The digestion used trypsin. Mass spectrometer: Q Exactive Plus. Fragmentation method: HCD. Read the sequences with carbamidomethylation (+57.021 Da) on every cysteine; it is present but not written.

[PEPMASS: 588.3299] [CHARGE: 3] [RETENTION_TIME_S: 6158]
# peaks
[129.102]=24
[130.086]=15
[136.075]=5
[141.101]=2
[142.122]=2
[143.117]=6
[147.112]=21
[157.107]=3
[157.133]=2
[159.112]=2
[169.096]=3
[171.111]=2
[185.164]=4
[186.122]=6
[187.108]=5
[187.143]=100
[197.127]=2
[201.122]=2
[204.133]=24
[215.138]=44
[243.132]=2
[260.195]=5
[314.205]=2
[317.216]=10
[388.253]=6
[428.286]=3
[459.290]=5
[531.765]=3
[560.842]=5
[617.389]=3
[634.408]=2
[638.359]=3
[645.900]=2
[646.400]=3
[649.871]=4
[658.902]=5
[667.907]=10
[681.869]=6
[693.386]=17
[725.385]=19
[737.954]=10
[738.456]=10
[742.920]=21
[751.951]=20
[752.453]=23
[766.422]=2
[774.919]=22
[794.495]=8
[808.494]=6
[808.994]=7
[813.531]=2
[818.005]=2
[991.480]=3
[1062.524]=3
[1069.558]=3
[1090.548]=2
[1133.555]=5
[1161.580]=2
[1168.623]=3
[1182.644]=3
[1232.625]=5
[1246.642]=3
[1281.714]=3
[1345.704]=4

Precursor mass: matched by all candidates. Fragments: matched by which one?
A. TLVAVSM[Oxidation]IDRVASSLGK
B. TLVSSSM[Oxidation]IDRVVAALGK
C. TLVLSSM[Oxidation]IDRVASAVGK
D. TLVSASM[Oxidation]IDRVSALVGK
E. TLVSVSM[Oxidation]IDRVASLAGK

Answer: B, TLVSSSM[Oxidation]IDRVVAALGK.

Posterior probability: 0.99
Peak annotations: [(147.112, "y1"), (204.133, "y2"), (317.216, "y3"), (159.112, "y3²⁺"), (388.253, "y4"), (459.290, "y5"), (813.531, "y8"), (638.359, "y12²⁺"), (681.869, "y13²⁺"), (725.385, "y14²⁺"), (774.919, "y15²⁺"), (215.138, "b2"), (314.205, "b3"), (129.102, "y1-H2O"), (130.086, "y1-NH3"), (186.122, "y2-H2O"), (187.108, "y2-NH3"), (1345.704, "y13-NH3"), (649.871, "y13-CH4SO²⁺"), (693.386, "y14-CH4SO²⁺"), (742.920, "y15-CH4SO²⁺"), (197.127, "b2-H2O"), (187.143, "a2"), (143.117, "internal VA-CO"), (171.111, "internal VA")]